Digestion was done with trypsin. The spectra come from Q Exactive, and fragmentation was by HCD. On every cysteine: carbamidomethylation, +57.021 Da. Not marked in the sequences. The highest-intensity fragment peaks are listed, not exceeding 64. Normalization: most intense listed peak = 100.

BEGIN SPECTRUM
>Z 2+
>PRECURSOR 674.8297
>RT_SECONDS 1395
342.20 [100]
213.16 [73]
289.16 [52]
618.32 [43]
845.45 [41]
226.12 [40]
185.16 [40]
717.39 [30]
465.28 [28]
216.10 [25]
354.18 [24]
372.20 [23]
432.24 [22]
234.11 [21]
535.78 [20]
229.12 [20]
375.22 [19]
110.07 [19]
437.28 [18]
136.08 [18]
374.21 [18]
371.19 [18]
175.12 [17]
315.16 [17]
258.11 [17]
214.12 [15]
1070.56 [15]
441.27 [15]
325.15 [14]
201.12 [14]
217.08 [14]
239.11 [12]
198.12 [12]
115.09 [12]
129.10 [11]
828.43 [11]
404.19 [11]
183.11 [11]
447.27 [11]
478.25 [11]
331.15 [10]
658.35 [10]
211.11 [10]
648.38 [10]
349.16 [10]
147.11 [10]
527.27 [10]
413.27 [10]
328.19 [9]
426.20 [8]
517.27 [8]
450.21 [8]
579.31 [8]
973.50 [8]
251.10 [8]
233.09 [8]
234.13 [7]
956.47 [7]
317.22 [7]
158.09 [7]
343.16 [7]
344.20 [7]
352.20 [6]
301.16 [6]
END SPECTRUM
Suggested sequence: YDPQQVTIDNR (firm)
PTMs: none
Formula: C57H89N17O21
Explained intensity: 30%
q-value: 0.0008
Precursor neutral mass: 1347.645 Da
Annotated peaks:
175.12,y(1)
289.16,y(2)
404.19,y(3)
517.27,y(4)
618.32,y(5)
717.39,y(6)
845.45,y(7)
973.50,y(8)
1070.56,y(9)
535.78,y(9)^2+
158.09,y(1)-NH3
828.43,y(7)-NH3
956.47,y(8)-NH3
478.25,y(8)-H2O^2+
527.27,y(9)-NH3^2+
251.10,a(2)
343.16,int IDN
354.18,int PQQ
136.08,imm Y